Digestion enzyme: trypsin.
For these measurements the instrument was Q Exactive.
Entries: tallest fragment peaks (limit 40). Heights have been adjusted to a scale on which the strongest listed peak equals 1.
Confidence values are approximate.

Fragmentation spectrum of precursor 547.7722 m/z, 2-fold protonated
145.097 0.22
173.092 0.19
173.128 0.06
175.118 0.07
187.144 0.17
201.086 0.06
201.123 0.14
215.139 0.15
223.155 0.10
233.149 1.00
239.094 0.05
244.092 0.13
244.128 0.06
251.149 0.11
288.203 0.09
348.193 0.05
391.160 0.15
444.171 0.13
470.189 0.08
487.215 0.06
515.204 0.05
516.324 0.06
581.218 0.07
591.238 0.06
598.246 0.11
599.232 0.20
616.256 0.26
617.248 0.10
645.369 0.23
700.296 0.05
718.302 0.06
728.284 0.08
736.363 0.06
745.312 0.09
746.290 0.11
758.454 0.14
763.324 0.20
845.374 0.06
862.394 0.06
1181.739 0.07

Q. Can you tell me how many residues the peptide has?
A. The peptide is 10 residues long.

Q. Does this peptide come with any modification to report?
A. None to report.

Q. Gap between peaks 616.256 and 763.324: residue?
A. Observed difference: 147.068. Matching residue: phenylalanine (F). Residue mass: 147.068.

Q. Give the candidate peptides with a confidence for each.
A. TAAENEFVTL - near certain

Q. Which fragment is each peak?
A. y_2 (233.15); b_2 (173.09); b_3 (244.13); b_5 (487.22); b_6 (616.26); b_7 (763.32); b_8 (862.39); y_2-H2O (215.14); b_5-NH3 (470.19); b_6-H2O (598.25); b_6-NH3 (599.23); b_7-H2O (745.31); b_7-NH3 (746.29); a_2 (145.10); int VT-CO (173.13); int AE (201.09); int VT (201.12); int EN (244.09); int FVT (348.19); int NEF (391.16); int AENE (444.17)

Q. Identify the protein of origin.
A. Keratin, type II cytoskeletal 6A (KRT6A, P02538), residues 261 to 270 (shared; other genes: 3).

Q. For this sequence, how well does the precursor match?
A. Calc. m/z 547.7719, error +0.6 ppm.

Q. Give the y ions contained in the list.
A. y2.

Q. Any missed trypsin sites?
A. No missed sites.